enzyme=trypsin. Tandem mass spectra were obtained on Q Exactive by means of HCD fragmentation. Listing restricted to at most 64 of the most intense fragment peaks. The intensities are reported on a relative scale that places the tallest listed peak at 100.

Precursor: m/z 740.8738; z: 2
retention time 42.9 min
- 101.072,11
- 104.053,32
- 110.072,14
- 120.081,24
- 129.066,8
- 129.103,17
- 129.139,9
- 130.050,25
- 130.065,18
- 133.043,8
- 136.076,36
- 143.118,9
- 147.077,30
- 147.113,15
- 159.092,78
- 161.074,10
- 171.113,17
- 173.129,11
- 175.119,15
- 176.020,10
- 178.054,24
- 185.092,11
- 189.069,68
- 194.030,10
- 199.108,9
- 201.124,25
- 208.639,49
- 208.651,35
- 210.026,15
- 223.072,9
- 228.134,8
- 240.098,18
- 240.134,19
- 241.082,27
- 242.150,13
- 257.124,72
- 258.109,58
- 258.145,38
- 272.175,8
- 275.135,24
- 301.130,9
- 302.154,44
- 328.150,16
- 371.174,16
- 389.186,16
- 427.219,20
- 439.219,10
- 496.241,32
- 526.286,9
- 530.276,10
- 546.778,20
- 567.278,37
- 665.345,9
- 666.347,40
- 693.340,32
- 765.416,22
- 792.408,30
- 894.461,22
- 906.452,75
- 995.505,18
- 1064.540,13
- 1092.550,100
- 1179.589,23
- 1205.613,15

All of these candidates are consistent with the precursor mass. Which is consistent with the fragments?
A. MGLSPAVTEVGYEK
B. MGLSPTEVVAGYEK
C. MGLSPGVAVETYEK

Answer B: MGLSPTEVVAGYEK. Count of matched b and y ions: 10 for A, 14 for B and 9 for C.

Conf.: confident
Assigned peaks: 147.11: y1+; 439.22: y3+; 496.24: y4+; 567.28: y5+; 666.35: y6+; 765.42: y7+; 894.46: y8+; 995.51: y9+; 1092.55: y10+; 546.78: y10++; 1179.59: y11+; 189.07: b2+; 302.15: b3+; 389.19: b4+; 129.10: y1-H2O+; 258.15: y2-H2O+; 371.17: b4-H2O+; 161.07: a2+; 228.13: internal VAG; 328.15: internal PTE; 427.22: internal PTEV; 526.29: internal PTEVV; 104.05: imm(M); 136.08: imm(Y)